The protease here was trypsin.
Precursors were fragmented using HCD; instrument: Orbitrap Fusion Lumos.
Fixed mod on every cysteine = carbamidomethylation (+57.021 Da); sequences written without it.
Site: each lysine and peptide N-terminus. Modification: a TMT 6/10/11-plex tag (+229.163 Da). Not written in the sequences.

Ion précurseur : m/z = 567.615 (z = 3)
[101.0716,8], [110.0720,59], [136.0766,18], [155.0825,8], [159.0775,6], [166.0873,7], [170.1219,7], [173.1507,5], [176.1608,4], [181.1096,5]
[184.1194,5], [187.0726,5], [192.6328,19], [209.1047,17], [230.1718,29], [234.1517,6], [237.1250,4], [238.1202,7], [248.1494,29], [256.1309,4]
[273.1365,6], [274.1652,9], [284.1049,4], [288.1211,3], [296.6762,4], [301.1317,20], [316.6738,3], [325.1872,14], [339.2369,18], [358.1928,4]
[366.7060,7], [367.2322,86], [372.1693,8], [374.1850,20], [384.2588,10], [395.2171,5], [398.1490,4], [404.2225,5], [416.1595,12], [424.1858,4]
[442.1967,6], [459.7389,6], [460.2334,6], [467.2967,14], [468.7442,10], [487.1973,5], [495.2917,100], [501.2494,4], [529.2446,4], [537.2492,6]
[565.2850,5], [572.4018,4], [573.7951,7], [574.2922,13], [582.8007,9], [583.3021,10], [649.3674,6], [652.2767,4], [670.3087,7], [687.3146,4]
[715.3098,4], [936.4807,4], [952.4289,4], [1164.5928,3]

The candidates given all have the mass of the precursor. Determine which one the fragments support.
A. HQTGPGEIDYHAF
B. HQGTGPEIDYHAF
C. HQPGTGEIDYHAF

C.

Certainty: secure
Assignments:
495.2917  b2
367.2322  b1
110.0720  imm(H)
248.1494  b2 2+
230.1718  tag ion
374.1850  y3
301.1317  YH internal
136.0766  imm(Y)
339.2369  a1
209.1047  HA internal
467.2967  a2
325.1872  b4 2+
574.2922  b9-NH3 2+
416.1595  DYH internal
583.3021  b9 2+ 13C
468.7442  b7 2+
582.8007  b9 2+
155.0825  PG internal
372.1693  YHA internal
101.0716  imm(Q)
573.7951  b9-H2O 2+
366.7060  b5-H2O 2+
166.0873  y1
238.1202  PGT-H2O internal
273.1365  YH-CO internal
460.2334  b7-NH3 2+
537.2492  y4
442.1967  PGTGE internal
459.7389  b7-H2O 2+
649.3674  b4
159.0775  GT internal
487.1973  DYHA internal
184.1194  b1 2+
395.2171  b6-H2O 2+
181.1096  HA-CO internal
404.2225  b6 2+
187.0726  GE internal
256.1309  PGT internal
652.2767  y5
936.4807  b7
296.6762  b3 2+
237.1250  y2
529.2446  IDYH internal
1164.5928  b9
288.1211  TGE internal
316.6738  b4-NH3 2+